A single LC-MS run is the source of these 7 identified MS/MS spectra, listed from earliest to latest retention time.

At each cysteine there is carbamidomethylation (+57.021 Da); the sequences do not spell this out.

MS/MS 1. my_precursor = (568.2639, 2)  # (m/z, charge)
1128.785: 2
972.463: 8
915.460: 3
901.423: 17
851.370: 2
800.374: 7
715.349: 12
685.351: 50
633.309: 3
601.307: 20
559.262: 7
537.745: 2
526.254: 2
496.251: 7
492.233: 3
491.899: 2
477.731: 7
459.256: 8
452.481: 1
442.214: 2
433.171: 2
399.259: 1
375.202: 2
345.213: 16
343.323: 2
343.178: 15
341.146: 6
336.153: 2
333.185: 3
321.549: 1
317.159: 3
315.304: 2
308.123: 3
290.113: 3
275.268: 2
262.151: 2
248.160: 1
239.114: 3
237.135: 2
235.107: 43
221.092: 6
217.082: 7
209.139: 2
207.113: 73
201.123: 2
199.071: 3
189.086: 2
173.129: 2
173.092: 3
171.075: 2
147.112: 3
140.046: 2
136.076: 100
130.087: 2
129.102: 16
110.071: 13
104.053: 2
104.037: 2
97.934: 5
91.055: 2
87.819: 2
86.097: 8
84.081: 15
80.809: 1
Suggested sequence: YATDPENPTK
ID confidence: strong, 90%
Modifications: none | Backbone bonds with an ion: 8 of 9
Peak identities: 136.076 = immonium Y | 207.113 = a2 | 685.351 = y6 | 235.107 = b2 | 901.423 = y8 | 129.102 = y1-18 | 345.213 = y3 | 84.081 = immonium K-17 | 343.178 = y6^2+ | 459.256 = y4 | 972.463 = y9 | 800.374 = y7 | 217.082 = internal TD | 477.731 = y9-18^2+ | 559.262 = prec-18^2+ | 341.146 = internal PEN | 147.112 = y1 | 173.092 = internal AT | 199.071 = internal TD-18 | 433.171 = b4-18 | 189.086 = internal TD-28 | 442.214 = y8-18^2+ | 336.153 = b3 | 130.087 = y1-17 | 248.160 = y2

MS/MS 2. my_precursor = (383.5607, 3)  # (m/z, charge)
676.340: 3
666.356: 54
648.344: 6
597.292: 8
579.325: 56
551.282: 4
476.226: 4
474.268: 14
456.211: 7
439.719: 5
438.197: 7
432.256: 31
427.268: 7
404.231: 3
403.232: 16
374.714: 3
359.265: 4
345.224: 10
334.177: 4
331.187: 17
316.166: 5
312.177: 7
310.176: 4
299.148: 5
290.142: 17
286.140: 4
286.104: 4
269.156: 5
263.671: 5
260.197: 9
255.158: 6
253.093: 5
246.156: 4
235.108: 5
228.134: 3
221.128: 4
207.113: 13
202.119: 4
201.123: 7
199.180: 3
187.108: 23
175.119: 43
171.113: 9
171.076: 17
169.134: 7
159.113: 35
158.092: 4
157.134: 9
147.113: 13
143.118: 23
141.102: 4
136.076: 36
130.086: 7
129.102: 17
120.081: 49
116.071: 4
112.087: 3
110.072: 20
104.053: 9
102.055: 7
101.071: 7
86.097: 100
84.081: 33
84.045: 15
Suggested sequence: KLNAAEYVIK
ID confidence: strong, 90%
Modifications: none | Backbone bonds with an ion: 4 of 9
Peak identities: 86.097 = immonium L/I | 136.076 = immonium Y | 84.081 = immonium K-17 | 129.102 = y1-18 | 84.045 = immonium E-18 | 147.113 = y1 | 260.197 = y2 | 102.055 = immonium E | 130.086 = y1-17 | 427.268 = b4 | 359.265 = y3

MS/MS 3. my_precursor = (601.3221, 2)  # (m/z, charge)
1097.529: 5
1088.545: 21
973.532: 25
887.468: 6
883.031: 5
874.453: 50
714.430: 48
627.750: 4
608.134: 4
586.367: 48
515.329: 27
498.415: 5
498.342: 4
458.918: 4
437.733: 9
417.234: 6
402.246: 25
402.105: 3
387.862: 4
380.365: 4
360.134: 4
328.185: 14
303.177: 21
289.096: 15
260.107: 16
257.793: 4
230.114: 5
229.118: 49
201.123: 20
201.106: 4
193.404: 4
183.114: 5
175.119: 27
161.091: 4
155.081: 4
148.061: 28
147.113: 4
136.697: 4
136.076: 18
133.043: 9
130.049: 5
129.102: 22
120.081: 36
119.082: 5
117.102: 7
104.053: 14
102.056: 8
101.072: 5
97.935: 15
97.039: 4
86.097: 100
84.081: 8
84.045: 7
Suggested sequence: IDVCQALVQR
ID confidence: very strong, 99%
Modifications: only the fixed ones | Backbone bonds with an ion: 9 of 9
Peak identities: 86.097 = immonium L/I | 874.453 = y7 | 229.118 = b2 | 586.367 = y5 | 714.430 = y6 | 515.329 = y4 | 175.119 = y1 | 402.246 = y3 | 973.532 = y8 | 1088.545 = y9 | 303.177 = y2 | 201.123 = a2 | 260.107 = internal VC | 289.096 = internal CQ | 328.185 = b3 | 437.733 = y7^2+ | 133.043 = immonium C(cam) | 84.045 = immonium Q-17 | 101.072 = immonium Q | 360.134 = internal CQA

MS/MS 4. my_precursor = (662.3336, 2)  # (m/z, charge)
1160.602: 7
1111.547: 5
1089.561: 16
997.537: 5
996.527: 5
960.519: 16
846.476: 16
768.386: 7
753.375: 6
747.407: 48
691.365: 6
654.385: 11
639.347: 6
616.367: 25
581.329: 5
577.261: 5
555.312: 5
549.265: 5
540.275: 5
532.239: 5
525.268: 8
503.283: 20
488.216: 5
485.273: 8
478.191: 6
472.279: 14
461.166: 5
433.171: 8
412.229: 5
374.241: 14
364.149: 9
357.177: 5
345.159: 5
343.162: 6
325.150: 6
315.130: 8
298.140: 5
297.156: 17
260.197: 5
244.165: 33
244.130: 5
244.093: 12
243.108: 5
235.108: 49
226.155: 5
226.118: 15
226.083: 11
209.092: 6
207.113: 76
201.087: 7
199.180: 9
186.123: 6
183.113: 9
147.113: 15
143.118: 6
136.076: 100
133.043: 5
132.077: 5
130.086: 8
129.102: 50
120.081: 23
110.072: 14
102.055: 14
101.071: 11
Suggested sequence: YAENVMIENLK
ID confidence: very strong, 99%
Modifications: none | Backbone bonds with an ion: 10 of 10
Peak identities: 136.076 = immonium Y | 207.113 = a2 | 129.102 = y1-18 | 235.108 = b2 | 747.407 = y6 | 616.367 = y5 | 503.283 = y4 | 1089.561 = y9 | 846.476 = y7 | 960.519 = y8 | 147.113 = y1 | 102.055 = immonium E | 374.241 = y3 | 244.093 = internal EN | 226.083 = internal EN-18 | 364.149 = b3 | 130.086 = y1-17 | 485.273 = y4-18 | 315.130 = internal AEN | 201.087 = internal AE | 1160.602 = y10 | 343.162 = internal ENV | 478.191 = b4 | 325.150 = internal ENV-18 | 357.177 = internal IEN | 488.216 = internal MIEN | 549.265 = a5 | 577.261 = b5 | 260.197 = y2 | 345.159 = internal NVM | 461.166 = b4-17

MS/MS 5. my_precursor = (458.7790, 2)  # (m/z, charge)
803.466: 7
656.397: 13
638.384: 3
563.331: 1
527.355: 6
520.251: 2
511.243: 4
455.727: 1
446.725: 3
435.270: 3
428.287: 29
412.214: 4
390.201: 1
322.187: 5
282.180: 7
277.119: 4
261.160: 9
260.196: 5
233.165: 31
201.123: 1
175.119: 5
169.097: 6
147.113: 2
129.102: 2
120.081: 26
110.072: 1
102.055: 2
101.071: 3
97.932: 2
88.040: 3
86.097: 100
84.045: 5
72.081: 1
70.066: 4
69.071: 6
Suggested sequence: IFEVPALK
ID confidence: very strong, 99%
Modifications: none | Backbone bonds with an ion: 6 of 7
Peak identities: 86.097 = immonium L/I | 233.165 = a2 | 428.287 = y4 | 120.081 = immonium F | 656.397 = y6 | 261.160 = b2 | 282.180 = internal PAL | 803.466 = y7 | 527.355 = y5 | 169.097 = internal PA | 84.045 = immonium E-18 | 260.196 = y2 | 277.119 = internal FE | 70.066 = immonium P | 638.384 = y6-18 | 129.102 = y1-18 | 147.113 = y1 | 102.055 = immonium E | 390.201 = b3 | 72.081 = immonium V

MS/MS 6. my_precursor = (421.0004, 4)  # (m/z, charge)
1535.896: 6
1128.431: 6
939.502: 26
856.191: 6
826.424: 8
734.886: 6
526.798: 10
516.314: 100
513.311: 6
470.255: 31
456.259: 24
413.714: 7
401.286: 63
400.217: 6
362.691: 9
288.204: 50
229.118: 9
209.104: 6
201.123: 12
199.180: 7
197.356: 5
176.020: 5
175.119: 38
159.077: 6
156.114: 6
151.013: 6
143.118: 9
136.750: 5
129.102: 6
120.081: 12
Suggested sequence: FKHENIIGILDIIR
ID confidence: strong, 90%
Modifications: none | Backbone bonds with an ion: 6 of 13
Peak identities: 516.314 = y4 | 401.286 = y3 | 288.204 = y2 | 175.119 = y1 | 470.255 = b8^2+ | 939.502 = b8 | 120.081 = immonium F | 201.123 = internal LD-28 | 526.798 = b9^2+ | 229.118 = internal LD

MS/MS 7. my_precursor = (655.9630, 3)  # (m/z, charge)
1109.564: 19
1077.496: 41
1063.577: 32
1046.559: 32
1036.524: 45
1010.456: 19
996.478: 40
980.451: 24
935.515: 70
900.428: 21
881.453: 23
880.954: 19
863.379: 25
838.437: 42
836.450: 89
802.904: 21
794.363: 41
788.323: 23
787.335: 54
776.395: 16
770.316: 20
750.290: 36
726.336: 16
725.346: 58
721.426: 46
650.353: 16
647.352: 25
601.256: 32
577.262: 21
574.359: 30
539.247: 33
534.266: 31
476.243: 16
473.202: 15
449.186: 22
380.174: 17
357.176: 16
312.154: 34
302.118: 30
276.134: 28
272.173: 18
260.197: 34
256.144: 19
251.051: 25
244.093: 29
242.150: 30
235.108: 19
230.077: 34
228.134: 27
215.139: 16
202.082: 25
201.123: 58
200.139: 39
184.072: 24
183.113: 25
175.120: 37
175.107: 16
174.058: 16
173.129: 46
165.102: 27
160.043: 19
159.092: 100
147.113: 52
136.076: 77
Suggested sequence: NNPVDWYPWGDEAFQK
ID confidence: strong, 90%
Modifications: none | Backbone bonds with an ion: 4 of 15
Peak identities: 159.092 = immonium W | 136.076 = immonium Y | 147.113 = y1 | 1077.496 = y9 | 794.363 = y7 | 539.247 = y9^2+ | 980.451 = y8 | 476.243 = y4-17

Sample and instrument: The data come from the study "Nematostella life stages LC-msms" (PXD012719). The sample is from Nematostella vectensis. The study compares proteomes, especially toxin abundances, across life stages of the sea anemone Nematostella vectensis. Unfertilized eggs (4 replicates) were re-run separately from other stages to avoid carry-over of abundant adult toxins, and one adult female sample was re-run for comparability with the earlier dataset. The proteins underwent trypsin digestion. Instrument: Q Exactive; fragmentation: HCD.